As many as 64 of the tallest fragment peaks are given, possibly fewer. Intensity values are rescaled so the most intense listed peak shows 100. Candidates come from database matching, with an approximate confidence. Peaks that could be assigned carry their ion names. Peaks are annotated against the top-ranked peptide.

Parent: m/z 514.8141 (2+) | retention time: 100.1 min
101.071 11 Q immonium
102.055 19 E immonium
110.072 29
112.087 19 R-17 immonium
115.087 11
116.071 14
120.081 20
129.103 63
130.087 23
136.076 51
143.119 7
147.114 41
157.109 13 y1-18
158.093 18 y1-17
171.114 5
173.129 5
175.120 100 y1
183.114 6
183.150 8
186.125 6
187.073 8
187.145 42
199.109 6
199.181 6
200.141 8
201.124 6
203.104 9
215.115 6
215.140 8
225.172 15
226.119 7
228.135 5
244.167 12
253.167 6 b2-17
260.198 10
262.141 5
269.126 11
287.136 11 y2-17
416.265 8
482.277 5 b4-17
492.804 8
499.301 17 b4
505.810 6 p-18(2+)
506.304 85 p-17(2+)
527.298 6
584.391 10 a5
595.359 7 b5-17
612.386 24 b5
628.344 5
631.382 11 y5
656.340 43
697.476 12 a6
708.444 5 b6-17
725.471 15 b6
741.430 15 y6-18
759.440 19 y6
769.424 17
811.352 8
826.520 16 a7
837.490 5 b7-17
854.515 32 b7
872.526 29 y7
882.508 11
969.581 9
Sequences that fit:
  RLQTIIER	high, 99%
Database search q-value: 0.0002
Stretches of unproven order: none

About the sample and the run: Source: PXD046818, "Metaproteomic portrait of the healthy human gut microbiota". Sample details: organism: human gut metagenome; material: feces; clinical group: healthy. Digest: trypsin. These are HCD spectra acquired on orbitrap.